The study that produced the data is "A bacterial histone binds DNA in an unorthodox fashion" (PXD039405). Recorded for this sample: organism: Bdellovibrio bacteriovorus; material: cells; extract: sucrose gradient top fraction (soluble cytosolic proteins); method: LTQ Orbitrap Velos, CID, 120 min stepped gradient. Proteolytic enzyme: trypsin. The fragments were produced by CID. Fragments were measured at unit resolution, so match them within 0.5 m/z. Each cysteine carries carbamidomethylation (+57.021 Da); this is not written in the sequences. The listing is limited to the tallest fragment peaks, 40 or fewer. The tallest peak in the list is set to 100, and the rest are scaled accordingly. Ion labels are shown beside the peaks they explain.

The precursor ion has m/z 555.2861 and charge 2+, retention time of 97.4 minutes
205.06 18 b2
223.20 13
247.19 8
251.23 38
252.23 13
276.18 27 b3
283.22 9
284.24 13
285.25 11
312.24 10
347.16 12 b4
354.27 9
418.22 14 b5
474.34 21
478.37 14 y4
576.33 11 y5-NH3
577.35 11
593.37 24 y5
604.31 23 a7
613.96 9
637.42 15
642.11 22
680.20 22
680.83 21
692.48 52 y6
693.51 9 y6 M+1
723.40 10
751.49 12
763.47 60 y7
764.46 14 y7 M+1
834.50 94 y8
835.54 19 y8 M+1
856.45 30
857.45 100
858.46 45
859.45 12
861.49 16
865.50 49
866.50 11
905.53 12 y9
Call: M[Oxidation]GAAAVDALFK
Estimated confidence: 99%
Close rivals: nothing close
PTMs: oxidation on M1; Elemental formula: C49H80N12O15S; Calculated monoisotopic mass: 1108.5587 Da; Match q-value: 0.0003; Protein: ATP-dependent 6-phosphofructokinase (pfkA, A0A1Z3N4X1); Protein's organism: Bdellovibrio bacteriovorus; Neutral mass: 1108.558 Da